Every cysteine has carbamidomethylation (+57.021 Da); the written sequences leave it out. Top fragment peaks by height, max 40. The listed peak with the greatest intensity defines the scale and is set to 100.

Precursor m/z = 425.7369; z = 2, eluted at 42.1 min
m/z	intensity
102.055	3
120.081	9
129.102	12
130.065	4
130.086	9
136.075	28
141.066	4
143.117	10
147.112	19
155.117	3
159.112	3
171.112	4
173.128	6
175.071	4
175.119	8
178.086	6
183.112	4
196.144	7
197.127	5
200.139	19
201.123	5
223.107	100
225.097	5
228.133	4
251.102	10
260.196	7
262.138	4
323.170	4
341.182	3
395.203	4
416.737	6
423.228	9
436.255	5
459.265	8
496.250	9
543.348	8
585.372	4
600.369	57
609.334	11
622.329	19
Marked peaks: 129.102 [y1-H2O+], 130.086 [y1-NH3+], 136.075 [Imm-Y], 147.112 [y1+], 223.107 [a2+], 251.102 [b2+], 260.196 [y2+], 341.182 [int. GPSV], 543.348 [y5+], 600.369 [y6+]
What it could be:
#1 SYGPSVLK, almost certain, 98%
Monoisotopic mass: 849.4596 Da
Share of listed intensity explained: 56%
Cleavages seen: 4 of 7
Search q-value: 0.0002
Neutral mass: 849.459 Da
Order not shown by the fragments: S1-Y2, P4-V6

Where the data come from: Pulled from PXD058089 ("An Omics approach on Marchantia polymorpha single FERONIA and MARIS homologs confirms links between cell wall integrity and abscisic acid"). Source organism: Marchantia polymorpha. Proteins were subjected to digestion with trypsin. Acquisition details: instrument Q Exactive Plus, fragmentation HCD.